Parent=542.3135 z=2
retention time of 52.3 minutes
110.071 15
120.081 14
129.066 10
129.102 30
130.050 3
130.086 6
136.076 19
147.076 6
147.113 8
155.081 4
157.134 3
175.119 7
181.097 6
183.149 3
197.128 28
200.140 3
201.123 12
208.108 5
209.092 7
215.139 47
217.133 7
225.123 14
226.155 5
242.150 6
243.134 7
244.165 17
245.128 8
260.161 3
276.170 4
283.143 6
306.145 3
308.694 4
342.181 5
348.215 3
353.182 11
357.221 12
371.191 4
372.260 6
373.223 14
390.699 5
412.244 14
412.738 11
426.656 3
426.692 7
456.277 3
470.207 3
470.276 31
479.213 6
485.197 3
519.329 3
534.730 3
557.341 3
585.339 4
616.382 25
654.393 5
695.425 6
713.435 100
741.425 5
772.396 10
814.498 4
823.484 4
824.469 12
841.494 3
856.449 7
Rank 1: EIQPPFKPK (near certain, 99%)
Monoisotopic mass: 1082.6124 Da; Explained intensity: 64%; Backbone bonds with an ion: 7 of 8; Observed mass: 1082.612 Da; Order not shown by the fragments: E1-I2
Fragment assignments: 120.081 immonium F; 129.102 y1-H2O+; 130.086 y1-NH3+; 147.113 y1+; 215.139 a2+; 217.133 internal PF-CO; 225.123 b2-H2O+; 226.155 y2-H2O+; 242.150 internal IQ; 243.134 b2+; 244.165 y2+; 245.128 internal PF; 276.170 internal FK; 308.694 y5++; 342.181 internal PPF; 353.182 b3-H2O+; 357.221 y6++; 371.191 b3+; 372.260 y3+; 373.223 internal PFK; 412.738 y7-NH3++; 470.276 internal PPFK; 519.329 y4+; 616.382 y5+; 713.435 y6+; 824.469 y7-NH3+; 841.494 y7+

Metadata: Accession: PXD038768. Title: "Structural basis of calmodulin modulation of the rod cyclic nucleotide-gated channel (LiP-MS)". The material is from Bos taurus. The protease used was trypsin. Acquisition: HCD on Orbitrap Exploris 480.